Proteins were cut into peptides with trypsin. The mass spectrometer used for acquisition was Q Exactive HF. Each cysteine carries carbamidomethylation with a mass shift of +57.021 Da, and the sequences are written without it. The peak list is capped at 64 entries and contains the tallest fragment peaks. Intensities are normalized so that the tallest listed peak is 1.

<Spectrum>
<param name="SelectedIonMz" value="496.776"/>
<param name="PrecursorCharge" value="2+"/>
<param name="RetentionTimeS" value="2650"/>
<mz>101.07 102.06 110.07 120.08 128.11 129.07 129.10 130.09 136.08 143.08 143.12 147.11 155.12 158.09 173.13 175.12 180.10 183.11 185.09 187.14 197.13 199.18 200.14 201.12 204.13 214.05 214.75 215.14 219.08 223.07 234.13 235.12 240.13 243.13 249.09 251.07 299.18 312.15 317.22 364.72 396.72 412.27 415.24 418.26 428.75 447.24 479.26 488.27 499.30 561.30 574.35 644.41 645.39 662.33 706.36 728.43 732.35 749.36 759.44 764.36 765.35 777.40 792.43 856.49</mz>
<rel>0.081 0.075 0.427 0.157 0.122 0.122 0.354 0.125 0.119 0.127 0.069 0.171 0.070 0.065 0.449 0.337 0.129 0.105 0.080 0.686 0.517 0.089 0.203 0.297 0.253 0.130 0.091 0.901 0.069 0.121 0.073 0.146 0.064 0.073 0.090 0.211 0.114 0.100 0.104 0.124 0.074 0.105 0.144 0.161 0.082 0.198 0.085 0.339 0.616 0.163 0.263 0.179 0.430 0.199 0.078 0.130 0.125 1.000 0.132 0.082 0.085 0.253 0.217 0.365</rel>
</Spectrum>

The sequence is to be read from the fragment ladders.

The precursor ion (m/z 496.776, charge 2+) has a neutral mass of 991.537 Da.

Beginning at water plus a proton (19.018), read the y ions from the C-terminus:
y1 147.11: +128.09 = K
y2 204.13: +57.02 = G
y3 317.22: +113.09 = L/I
y4 418.26: +101.04 = T
y(n) 574.35: +156.09 = perhaps R, or G + V (order unknown)
y(n) 645.39: +71.04 = A
y(n) 792.43: +147.04 = M(+15.99)
Whole peptide (MH+) minus the last y ion: 200.11 = perhaps L/I + S, or T + V (order unknown)

Reading, N- to C-terminus: {200.11}M[Oxidation]A{156.09}TLGK (unresolved stretches are given as masses). Read L as L or I.

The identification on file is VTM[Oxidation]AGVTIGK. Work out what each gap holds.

200.11: VT, 200.116 by calculation
156.09: GV, 156.090 by calculation
The peptide's calculated mass is 991.537 Da.

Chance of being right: 99%
Peak labels:
129.10 → y1-H2O
130.09 → y1-NH3
147.11 → y1
173.13 → a2
183.11 → b2-H2O
201.12 → b2
204.13 → y2
317.22 → y3
364.72 → y8-CH4SO^2
396.72 → y8^2
415.24 → y9-CH4SO^2
418.26 → y4
447.24 → y9^2
574.35 → y6
645.39 → y7
728.43 → y8-CH4SO
792.43 → y8